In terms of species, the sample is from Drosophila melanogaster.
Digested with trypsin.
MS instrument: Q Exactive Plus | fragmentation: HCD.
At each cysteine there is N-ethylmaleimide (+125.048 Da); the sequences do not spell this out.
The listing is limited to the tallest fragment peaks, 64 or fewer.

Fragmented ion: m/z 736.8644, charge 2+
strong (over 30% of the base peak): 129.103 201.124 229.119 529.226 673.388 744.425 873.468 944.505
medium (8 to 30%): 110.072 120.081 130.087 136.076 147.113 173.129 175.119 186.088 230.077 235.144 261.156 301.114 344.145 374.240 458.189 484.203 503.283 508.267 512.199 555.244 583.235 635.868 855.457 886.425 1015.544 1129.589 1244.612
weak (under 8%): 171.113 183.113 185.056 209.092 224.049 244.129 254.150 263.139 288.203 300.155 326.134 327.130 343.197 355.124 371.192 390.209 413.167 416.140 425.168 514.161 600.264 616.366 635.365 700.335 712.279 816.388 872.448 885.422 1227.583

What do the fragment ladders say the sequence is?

The precursor ion at m/z 736.8644 carries charge 2+, so its neutral mass is 1471.714 Da.

y ladder as read from the C-terminus, with water plus a proton (19.018) as the base:
y1 147.113: +128.095 = K
y2 261.156: +114.043 = N
y3 374.240: +113.084 = L/I
y4 503.283: +129.043 = E
y5 616.366: +113.083 = L/I
y6 673.388: +57.022 = G
y7 744.425: +71.037 = A
y8 873.468: +129.043 = E
y9 944.505: +71.037 = A
y10 1015.544: +71.039 = A
y11 1129.589: +114.045 = N
y12 1244.612: +115.023 = D
Between the last y ion and the whole peptide (MH+): 228.11 = a gap (could be D + L/I, or E + V, or M + P, in either order)

b ladder, starting at 1.007 for a proton, read from the N-terminus:
b2 229.119: +228.112 = a gap (could be D + L/I, or E + V, or M + P, in either order)
b3 344.145: +115.026 = D
b4 458.189: +114.044 = N
b5 529.226: +71.037 = A
b6 600.264: +71.038 = A

Together the steps give [gap 228.112]DNAAEAGLELNK, with each open stretch written as its mass. Leu and Ile weigh the same, so both are written L.

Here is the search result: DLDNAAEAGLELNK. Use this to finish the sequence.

- DL: calculated 228.111, observed 228.112
The whole peptide comes to 1471.715 Da, against 1471.714 measured.

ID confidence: secure
Assigned peaks:
- a2, 201.124
- y9, 944.505
- y8, 873.468
- y7, 744.425
- b2, 229.119
- b5, 529.226
- y6, 673.388
- y1-H2O, 129.103
- y2, 261.156
- y3, 374.240
- y10, 1015.544
- y12, 1244.612
- y1, 147.113
- b3, 344.145
- y4, 503.283
- internal DN, 230.077
- internal DNA, 301.114
- y11, 1129.589
- b4, 458.189
- b5-NH3, 512.199
- internal NA, 186.088
- b6-NH3, 583.235
- y8-H2O, 855.457
- y1-NH3, 130.087
- y2-NH3, 244.129
- y5, 616.366
- internal GL, 171.113
- internal EAGL, 371.192
- b3-H2O, 326.134
- y12-NH3, 1227.583
- internal GLE, 300.155
- b6, 600.264
- b7-NH3, 712.279